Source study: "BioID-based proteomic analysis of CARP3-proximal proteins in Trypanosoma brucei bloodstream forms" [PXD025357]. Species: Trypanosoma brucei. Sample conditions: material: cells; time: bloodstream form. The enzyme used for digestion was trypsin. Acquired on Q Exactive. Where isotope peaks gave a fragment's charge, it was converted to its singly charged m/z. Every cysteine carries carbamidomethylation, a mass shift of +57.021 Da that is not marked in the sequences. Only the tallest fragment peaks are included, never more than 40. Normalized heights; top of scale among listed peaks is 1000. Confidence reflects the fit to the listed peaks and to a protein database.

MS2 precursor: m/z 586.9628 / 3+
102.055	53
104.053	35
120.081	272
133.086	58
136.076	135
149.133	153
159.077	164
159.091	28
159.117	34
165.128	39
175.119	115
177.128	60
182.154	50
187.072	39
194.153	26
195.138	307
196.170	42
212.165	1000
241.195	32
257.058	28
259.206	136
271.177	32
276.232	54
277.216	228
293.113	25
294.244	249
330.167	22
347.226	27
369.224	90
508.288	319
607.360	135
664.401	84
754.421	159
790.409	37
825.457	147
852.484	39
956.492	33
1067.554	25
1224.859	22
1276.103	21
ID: DASDTLVTMAFVGYLR 0.90
Modified residues: none
Molecular formula: C78H123N19O25S
Mass error: +0.4 ppm
Protein match: Glycosomal membrane protein, putative (Tb11.01.3370, Q383C6)
Protein's organism: Trypanosoma brucei
Neutral mass: 1757.867 Da
Order not shown by the fragments: D1-A2, S3-T8, G13-L15
Peak assignments:
mz,ion
175.12,y1
508.29,y4
607.36,y5
754.42,y6
825.46,y7
956.49,y8
187.07,b2
271.18,y2-NH3
159.08,a2
330.17,int. DTL
104.05,M immonium
120.08,F immonium
136.08,Y immonium